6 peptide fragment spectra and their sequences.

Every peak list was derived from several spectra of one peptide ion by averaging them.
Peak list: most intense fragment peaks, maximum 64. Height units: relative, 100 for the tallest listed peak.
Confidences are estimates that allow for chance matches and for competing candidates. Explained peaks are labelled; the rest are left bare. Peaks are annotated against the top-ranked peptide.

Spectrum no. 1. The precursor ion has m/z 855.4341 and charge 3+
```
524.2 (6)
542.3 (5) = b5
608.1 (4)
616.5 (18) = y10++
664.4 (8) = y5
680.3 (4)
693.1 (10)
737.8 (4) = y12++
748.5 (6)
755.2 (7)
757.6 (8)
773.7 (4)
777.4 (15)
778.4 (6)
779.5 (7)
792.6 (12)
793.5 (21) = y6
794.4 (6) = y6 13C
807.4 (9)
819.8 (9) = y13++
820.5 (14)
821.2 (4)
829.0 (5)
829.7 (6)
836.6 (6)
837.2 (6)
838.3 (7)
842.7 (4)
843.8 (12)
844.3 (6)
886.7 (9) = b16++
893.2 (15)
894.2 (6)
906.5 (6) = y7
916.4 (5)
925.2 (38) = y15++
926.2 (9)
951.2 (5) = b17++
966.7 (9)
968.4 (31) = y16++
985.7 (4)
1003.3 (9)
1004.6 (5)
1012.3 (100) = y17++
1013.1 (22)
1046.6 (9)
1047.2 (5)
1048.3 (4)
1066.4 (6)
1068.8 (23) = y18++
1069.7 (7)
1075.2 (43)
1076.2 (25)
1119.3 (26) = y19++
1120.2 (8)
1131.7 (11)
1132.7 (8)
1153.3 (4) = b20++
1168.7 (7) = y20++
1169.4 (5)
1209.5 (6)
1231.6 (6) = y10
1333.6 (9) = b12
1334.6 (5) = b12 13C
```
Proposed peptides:
* LDVTISSPNYKDPNNLEFQEIK, probability 0.99
PTMs: none | Formula: C114H178N28O39 | Calculated mass: 2563.2806 Da

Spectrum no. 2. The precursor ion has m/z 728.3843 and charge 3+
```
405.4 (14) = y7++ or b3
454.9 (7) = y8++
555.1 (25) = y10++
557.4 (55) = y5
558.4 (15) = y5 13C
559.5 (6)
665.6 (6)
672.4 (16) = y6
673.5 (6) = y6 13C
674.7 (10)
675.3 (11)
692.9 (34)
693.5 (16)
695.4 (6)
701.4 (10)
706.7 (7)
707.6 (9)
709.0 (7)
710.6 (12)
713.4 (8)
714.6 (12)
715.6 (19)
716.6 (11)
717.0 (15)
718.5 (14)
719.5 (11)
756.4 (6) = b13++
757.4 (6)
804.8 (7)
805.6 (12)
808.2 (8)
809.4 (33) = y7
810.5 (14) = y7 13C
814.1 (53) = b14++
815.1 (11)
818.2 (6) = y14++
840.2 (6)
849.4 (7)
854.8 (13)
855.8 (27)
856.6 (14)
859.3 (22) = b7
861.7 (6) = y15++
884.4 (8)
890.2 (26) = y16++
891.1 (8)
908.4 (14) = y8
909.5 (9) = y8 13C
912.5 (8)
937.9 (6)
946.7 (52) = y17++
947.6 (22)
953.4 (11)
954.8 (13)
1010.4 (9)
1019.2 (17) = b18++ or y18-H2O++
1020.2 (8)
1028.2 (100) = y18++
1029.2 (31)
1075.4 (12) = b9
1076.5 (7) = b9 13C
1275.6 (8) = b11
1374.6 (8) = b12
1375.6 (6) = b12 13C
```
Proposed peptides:
* KYLGSFYTDSLVHDPLSLK, probability 0.99
PTMs: none | Formula: C102H155N23O30 | Calculated mass: 2182.1310 Da

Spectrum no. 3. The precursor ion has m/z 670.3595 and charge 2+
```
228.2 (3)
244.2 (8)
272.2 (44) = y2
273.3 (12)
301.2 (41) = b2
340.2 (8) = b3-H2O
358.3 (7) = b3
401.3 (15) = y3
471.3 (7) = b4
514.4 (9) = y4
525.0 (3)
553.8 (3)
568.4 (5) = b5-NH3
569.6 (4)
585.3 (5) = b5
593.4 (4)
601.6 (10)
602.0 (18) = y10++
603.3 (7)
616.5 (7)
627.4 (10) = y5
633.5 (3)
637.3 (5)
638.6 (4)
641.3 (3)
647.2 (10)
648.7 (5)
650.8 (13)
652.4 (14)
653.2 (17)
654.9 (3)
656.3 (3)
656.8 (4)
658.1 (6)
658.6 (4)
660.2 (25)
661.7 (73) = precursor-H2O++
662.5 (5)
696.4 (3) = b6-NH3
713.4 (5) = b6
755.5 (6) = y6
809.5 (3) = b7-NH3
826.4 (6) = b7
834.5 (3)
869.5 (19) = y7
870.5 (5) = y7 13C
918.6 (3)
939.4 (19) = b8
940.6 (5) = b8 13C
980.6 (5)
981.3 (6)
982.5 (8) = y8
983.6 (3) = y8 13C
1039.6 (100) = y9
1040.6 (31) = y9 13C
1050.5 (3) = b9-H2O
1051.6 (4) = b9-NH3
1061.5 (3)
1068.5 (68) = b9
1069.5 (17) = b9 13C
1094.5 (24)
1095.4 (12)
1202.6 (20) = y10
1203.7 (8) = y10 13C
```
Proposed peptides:
* HYGLNQLLEPR, probability 0.99
PTMs: none | Formula: C60H94N18O17 | Calculated mass: 1338.7044 Da

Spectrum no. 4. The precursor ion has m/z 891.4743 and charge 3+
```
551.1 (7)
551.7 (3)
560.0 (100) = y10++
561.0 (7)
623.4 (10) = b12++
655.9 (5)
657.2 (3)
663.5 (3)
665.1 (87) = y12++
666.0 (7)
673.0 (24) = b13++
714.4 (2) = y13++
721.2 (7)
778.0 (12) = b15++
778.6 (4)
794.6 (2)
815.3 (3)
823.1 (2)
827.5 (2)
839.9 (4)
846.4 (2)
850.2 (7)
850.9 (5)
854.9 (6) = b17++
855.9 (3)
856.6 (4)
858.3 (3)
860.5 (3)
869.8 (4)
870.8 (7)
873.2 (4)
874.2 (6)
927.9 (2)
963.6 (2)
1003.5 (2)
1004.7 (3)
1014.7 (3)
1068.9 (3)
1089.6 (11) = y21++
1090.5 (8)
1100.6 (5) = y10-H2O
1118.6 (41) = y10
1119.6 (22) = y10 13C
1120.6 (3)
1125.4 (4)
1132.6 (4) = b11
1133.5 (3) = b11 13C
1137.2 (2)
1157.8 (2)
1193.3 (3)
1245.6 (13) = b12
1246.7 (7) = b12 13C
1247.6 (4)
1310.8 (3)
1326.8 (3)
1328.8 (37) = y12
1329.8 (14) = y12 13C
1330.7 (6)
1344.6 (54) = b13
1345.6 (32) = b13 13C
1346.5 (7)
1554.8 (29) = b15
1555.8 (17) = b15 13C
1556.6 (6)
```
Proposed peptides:
* LFYAPAGGPEELVPIPGNTNYAILR, probability 0.90
PTMs: none | Formula: C125H190N30O35 | Calculated mass: 2671.4010 Da

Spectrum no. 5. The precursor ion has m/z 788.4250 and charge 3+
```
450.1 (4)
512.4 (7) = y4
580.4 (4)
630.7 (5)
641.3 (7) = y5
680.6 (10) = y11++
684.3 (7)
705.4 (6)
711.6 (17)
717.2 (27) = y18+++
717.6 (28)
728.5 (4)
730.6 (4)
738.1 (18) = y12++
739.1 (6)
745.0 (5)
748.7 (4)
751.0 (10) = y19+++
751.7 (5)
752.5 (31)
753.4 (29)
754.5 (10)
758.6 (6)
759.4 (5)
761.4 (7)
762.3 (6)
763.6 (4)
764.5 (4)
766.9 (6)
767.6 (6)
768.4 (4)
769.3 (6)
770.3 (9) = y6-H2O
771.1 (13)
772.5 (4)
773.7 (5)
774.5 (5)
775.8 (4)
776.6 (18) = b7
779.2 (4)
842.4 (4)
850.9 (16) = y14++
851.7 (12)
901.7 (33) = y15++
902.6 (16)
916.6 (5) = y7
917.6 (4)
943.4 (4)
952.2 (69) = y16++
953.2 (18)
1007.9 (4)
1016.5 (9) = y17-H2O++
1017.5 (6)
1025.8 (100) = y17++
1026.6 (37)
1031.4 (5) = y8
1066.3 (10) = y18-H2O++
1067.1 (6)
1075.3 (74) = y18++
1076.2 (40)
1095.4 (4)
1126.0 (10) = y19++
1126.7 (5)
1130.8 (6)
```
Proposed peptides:
* LTVFTTLIDVTKDQFESHLR, probability 0.99
PTMs: none | Formula: C107H171N27O33 | Calculated mass: 2362.2533 Da

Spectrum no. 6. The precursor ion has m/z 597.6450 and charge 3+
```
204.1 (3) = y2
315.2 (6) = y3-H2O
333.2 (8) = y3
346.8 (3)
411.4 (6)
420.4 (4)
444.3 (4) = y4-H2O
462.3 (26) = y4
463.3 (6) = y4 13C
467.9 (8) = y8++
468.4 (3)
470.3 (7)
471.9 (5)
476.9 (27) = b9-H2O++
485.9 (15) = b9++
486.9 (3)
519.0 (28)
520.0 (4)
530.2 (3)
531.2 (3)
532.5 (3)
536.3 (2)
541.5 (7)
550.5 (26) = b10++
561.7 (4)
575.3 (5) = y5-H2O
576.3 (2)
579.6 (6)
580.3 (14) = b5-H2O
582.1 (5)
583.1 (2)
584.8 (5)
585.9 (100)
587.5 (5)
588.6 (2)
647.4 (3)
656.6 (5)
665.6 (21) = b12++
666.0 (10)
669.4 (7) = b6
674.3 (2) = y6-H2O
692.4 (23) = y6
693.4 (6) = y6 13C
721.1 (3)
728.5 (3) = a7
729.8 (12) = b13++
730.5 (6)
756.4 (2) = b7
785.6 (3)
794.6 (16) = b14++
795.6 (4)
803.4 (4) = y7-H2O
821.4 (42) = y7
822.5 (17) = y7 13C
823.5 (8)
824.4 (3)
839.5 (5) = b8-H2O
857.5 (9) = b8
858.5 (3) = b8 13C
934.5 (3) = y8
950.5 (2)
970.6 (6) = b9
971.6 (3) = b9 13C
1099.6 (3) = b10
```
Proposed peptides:
* KLQDLASTIEVMEEGK, probability 0.99
PTMs: none | Formula: C76H131N19O28S | Calculated mass: 1789.9132 Da

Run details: Species: Rattus norvegicus. Method used for fragmentation: CID. Fragments were measured at unit resolution, so match them within 0.5 m/z.